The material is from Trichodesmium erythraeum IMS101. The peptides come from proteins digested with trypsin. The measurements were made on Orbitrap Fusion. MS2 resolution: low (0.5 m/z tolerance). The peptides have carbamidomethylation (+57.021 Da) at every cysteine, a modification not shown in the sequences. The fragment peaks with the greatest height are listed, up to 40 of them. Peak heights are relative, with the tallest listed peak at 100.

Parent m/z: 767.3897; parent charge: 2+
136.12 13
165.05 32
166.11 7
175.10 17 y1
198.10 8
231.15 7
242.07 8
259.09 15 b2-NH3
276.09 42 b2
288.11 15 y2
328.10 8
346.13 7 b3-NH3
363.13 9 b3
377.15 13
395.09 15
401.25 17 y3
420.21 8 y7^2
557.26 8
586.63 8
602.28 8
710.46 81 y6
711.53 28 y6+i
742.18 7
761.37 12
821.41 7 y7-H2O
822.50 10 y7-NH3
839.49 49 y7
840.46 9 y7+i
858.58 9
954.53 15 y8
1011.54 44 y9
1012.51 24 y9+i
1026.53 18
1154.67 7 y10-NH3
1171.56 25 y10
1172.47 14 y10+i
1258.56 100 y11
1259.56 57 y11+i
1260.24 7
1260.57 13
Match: FQSCGDEPLVLLR
Probability: 0.99
Alternatives: none found
Mods: only the fixed ones
Calculated mass: 1532.7657 Da
Matched intensity: 75%
Backbone bonds with an ion: 9 of 12
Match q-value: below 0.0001
Organism: Trichodesmium erythraeum